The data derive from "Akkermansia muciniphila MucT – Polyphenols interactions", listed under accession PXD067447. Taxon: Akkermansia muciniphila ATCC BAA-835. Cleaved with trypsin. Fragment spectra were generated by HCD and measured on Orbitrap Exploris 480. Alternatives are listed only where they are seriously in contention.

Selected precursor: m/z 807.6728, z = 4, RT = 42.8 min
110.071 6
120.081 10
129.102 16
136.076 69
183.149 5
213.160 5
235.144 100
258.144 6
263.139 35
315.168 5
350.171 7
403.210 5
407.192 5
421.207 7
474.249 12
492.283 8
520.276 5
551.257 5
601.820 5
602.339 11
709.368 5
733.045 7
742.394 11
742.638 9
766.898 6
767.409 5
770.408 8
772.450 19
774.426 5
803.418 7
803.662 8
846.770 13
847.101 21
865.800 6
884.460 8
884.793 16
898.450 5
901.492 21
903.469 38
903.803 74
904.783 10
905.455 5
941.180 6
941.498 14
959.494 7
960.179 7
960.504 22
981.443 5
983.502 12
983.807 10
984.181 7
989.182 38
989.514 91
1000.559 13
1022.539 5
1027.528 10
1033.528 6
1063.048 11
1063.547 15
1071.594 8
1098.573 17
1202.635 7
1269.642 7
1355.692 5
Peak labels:
  110.07 imm H
  136.08 imm Y
  235.14 a2
  258.14 internal-SGL
  263.14 b2
  315.17 internal-SGLG
  350.17 b3
  403.21 y3
  407.19 b4
  474.25 y4
  492.28 a5
  520.28 b5
  601.82 y11(2+)
  602.34 y5
  766.90 y29(4+)
  770.41 y21(3+)
  772.45 y7
  803.42 prec-17(4+)
  803.66 prec-17(4+) M+1
  846.77 y23(3+)
  847.10 y23(3+) M+1
  884.46 y24(3+)
  884.79 y24(3+) M+1
  901.49 y8
  903.47 y25(3+)
  903.80 y25(3+) M+1
  989.18 y28(3+)
  989.51 y28(3+) M+1
  1000.56 y9
  1027.53 y18(2+)
  1063.05 y19(2+)
  1063.55 y19(2+) M+1
  1071.59 y10
  1098.57 y20(2+)
  1202.64 y11
  1269.64 y23(2+)
First choice: YVSGLGLDNIAAHEQKLTDMAVEGLKAMPR
Confidence in the match: very high, 99%
Modified residues: none | Molecular formula: C140H231N39O44S2 | Calculated monoisotopic mass: 3226.6479 Da | Matched intensity: 77% | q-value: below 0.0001 | Protein: Cysteine desulfurase (Amuc_0193, B2UM88) | Observed mass: 3226.662 Da | Residues the ladder does not order: D8-N9, H13-D19, G24-L25, M28-R30